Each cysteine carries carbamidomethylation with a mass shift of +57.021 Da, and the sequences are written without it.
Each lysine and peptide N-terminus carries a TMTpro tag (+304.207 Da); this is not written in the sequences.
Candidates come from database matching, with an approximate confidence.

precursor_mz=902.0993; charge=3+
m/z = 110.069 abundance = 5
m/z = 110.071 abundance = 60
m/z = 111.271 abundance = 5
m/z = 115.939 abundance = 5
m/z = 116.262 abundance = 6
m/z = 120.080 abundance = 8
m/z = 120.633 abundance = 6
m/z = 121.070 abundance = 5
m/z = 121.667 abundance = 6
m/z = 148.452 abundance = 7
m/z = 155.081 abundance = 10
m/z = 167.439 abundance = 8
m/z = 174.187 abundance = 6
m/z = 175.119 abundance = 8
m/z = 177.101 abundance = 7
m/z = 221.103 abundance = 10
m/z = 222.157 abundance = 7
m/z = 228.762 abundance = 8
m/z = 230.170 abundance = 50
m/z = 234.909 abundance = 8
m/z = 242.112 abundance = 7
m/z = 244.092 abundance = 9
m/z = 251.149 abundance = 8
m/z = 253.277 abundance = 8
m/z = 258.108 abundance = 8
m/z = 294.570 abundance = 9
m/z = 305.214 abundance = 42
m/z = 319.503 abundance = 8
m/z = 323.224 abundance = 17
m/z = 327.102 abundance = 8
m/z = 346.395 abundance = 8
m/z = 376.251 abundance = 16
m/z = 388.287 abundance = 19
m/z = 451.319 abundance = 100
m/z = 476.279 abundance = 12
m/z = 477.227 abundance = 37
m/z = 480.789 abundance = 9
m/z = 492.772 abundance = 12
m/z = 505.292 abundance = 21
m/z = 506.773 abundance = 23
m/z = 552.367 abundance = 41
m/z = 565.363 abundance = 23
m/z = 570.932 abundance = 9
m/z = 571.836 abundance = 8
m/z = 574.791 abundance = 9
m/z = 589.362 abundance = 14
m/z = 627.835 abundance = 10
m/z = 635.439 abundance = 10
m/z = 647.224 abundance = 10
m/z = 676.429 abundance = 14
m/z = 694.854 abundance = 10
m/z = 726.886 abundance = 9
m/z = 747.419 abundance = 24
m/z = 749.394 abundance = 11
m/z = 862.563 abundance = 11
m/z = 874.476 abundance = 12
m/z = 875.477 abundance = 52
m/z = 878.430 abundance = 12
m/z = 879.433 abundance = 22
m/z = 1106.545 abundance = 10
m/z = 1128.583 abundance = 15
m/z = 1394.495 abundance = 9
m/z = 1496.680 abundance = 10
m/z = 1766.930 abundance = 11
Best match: GNLCEIDQEQCEEGWTK [0.90]
Formula: C101[13C]14H180N26[15N]4O40S2
Error: -0.2 ppm
Cleavages seen: 7 of 16
Protein match: Aggrecan (Acan, A0A0U1RQ88)
Measured neutral mass: 2703.276 Da
Residues the ladder does not order: G1-N2, I6-D7, Q8-W15
Labelled peaks:
* 451.319 = y1 +K
* 552.367 = y2 +T
* 476.279 = b2 +GN
* 589.362 = b3 +L
* 749.394 = b4 +C
* 878.430 = b5 +E
* 1106.545 = b7 +ID
* 305.214 = whole tag

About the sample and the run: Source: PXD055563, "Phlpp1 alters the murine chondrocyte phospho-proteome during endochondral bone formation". The sample under study is from Mus musculus. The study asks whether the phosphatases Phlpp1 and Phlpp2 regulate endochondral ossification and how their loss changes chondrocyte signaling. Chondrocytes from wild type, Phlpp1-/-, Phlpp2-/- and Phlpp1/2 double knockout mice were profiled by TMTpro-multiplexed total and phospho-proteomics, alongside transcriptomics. Recorded for this sample: material: chondrocytes; extract: total protein (unenriched); fraction: 03. Protein cleavage by trypsin. MS/MS acquired on Orbitrap Fusion Lumos.